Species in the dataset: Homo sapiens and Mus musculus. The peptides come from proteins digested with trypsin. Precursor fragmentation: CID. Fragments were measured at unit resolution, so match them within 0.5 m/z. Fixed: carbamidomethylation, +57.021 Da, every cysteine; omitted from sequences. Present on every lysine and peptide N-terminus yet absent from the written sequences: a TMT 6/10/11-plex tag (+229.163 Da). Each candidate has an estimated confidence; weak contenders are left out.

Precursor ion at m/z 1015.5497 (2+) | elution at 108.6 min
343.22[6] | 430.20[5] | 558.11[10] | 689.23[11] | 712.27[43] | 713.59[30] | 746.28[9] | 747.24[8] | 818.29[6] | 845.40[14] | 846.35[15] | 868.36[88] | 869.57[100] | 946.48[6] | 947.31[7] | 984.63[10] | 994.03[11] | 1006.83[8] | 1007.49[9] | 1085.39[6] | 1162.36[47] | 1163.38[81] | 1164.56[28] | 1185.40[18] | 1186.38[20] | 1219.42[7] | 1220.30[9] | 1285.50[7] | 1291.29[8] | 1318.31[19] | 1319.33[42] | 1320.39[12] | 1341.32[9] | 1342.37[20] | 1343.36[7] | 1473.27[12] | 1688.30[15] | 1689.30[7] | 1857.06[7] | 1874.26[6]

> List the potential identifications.
1) LSQMGVTTDGVPAQQLR (confidence 99%)

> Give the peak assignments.
mz,ion
868.36,y8
1162.36,b9
712.27,y6
1318.31,b11
1185.40,y11
845.40,b6
689.23,b4
558.11,b3
1007.49,p-NH3²⁺
1341.32,y13
746.28,b5
1219.42,b10
343.22,b1
946.48,b7
430.20,b2

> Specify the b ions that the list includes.
b1, b2, b3, b4, b5, b6, b7, b9, b10 and b11.